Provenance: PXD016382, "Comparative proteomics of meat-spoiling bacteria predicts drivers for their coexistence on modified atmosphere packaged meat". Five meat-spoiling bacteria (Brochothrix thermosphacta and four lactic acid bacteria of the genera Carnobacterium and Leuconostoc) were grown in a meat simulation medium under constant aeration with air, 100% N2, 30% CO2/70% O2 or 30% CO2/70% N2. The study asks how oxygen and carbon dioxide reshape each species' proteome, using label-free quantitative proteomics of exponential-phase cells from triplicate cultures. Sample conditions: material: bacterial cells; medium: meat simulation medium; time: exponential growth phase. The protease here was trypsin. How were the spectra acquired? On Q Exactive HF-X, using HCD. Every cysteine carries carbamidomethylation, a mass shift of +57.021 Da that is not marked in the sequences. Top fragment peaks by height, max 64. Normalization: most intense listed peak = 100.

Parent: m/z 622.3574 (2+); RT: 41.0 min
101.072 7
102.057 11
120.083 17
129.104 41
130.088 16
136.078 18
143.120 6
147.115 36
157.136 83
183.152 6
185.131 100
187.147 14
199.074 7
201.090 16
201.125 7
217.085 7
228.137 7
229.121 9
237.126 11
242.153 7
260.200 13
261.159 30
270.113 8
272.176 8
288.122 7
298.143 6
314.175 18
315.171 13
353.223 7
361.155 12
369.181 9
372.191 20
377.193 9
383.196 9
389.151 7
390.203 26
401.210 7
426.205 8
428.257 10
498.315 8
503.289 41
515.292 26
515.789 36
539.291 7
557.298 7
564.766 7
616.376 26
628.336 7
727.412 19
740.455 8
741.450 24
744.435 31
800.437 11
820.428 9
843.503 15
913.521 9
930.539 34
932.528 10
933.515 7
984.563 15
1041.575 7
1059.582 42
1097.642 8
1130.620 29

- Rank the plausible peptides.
  IAESVQIIENK, 99%

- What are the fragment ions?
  {"147.115": "y1", "261.159": "y2", "390.203": "y3", "503.289": "y4", "616.376": "y5", "744.435": "y6", "843.503": "y7", "930.539": "y8", "1059.582": "y9", "1130.620": "y10", "185.131": "b2", "314.175": "b3", "401.210": "b4", "628.336": "b6", "129.104": "y1-H2O", "130.088": "y1-NH3", "372.191": "y3-H2O", "727.412": "y6-NH3", "1041.575": "y9-H2O", "557.298": "y10-NH3^2+", "383.196": "b4-H2O", "157.136": "a2", "199.074": "int ES-H2O", "201.090": "int AE", "217.085": "int ES", "228.137": "int VQ", "242.153": "int QI", "270.113": "int AES-H2O", "288.122": "int AES", "315.171": "int SVQ", "428.257": "int SVQI", "101.072": "Imm-Q", "102.057": "Imm-E"}